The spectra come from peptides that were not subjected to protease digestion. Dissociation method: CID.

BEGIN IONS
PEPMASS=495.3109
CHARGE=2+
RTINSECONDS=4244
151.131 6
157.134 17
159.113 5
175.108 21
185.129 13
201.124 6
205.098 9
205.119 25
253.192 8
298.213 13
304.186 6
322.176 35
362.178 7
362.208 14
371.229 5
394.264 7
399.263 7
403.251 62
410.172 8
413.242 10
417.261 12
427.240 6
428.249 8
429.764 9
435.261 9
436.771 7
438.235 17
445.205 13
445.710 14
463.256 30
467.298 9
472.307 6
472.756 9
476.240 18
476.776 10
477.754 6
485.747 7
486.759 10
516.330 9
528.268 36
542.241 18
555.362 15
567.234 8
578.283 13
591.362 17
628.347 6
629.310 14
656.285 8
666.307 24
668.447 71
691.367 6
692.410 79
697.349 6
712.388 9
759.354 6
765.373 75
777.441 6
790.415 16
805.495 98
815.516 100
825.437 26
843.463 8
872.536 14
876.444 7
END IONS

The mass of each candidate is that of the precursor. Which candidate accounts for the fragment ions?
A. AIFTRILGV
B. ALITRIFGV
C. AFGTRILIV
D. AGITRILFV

Choice B (ALITRIFGV).

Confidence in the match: 99%
Interpreted peaks: a2 = 157.134; y2 = 175.108; b2 = 185.129; internal-FG = 205.098; b3 = 298.213; y3 = 322.176; b4 = 399.263; y7²⁺ = 403.251; internal-RIF = 417.261; y4 = 435.261; b8²⁺ = 436.771; b5 = 555.362; y5 = 591.362; b6 = 668.447; y6 = 692.410; y7 = 805.495; b7 = 815.516; b8 = 872.536